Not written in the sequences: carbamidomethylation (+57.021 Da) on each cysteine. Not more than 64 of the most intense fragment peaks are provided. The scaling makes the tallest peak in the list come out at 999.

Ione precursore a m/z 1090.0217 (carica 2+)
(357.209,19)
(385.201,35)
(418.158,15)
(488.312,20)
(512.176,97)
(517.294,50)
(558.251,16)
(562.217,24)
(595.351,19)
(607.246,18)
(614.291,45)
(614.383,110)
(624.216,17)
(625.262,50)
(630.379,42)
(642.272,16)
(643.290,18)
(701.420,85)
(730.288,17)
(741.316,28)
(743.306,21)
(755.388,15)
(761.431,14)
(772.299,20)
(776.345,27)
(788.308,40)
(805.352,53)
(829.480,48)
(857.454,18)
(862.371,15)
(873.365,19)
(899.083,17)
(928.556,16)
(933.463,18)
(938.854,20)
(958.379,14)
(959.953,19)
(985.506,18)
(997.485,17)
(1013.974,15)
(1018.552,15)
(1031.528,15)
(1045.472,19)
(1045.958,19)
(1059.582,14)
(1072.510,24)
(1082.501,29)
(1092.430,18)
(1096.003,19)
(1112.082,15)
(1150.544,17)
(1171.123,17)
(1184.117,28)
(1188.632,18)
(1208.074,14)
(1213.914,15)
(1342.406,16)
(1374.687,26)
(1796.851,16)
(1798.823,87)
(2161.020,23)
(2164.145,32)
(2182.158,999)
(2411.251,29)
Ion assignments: {"512.176": "b6-NH3", "701.420": "y6", "805.352": "b8", "517.294": "y4", "625.262": "b7-NH3", "829.480": "y7", "614.291": "a7", "630.379": "y5", "788.308": "b8-NH3", "1374.687": "y12", "959.953": "y17-NH3 2+", "1188.632": "y10", "928.556": "y8", "642.272": "b7", "862.371": "b9", "1059.582": "y9"}
Proposed peptides:
* EGGGNNLYGEEMVQALEQLK [high, 99%]
Mods: none; Theoretical neutral mass: 2178.0263 Da; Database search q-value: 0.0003; Observed mass: 2178.029 Da; Residues whose order the peaks leave open: E1-L7, E17-K20

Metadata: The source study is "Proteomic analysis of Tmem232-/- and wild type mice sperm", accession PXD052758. Sample source (organism): Mus musculus. Conditions of this sample: material: sperm from caudal epididymis; time: 8 weeks old; multiplexed genotypes: Tmem232 knockout and wild type. Protease for the digest: trypsin. Spectrometer: timsTOF Pro. These are deconvoluted peaks, so an ion of higher charge, the precursor included, can appear at its 1+ m/z.